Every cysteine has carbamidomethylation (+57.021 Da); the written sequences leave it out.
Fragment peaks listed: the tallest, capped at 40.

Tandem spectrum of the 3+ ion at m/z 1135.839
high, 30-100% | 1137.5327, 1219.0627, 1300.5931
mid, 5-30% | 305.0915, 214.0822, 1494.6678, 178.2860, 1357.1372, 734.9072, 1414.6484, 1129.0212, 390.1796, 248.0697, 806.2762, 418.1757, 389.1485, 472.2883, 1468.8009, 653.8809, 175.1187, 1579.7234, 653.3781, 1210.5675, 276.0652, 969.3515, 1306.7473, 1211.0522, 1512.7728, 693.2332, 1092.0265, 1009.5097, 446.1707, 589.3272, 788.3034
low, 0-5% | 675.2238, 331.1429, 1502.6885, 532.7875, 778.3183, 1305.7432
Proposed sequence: SCGLCDLYYPCCLCDYKLYCLRPSLR
Posterior probability: 0.99
Cleavages seen: 14 of 25
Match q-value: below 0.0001
Peak annotations: 175.12: y1 | 248.07: b2 | 276.07: int. CD | 305.09: b3 | 331.14: int. CGL | 389.15: int. LCD | 390.18: a4 | 418.18: b4 | 446.17: int. GLCD | 472.29: y4 | 532.79: y8²⁺ | 589.33: y9²⁺ | 653.38: y10²⁺ | 653.88: y10²⁺ M+1 | 675.22: b6-H2O | 693.23: b6 | 734.91: y11²⁺ | 788.30: b7-H2O | 1129.02: y17-NH3²⁺ | 1137.53: y17²⁺ | 1219.06: y18²⁺ | 1300.59: y19²⁺ | 1305.74: y10 | 1306.75: y10 M+1 | 1357.14: y20²⁺ | 1414.65: y21²⁺ | 1468.80: y11 | 1494.67: y22²⁺ | 1579.72: y24²⁺

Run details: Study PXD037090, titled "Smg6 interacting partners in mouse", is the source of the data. Species of origin: Mus musculus. Recorded for this sample: material: chromatoid body from testis; genotype: control (Smg6 floxed, Ngn3-Cre negative); extract: DDX4 immunoprecipitation (chromatoid body isolation). The protease used was trypsin. Instrument: LTQ Orbitrap Elite (fragmentation by HCD).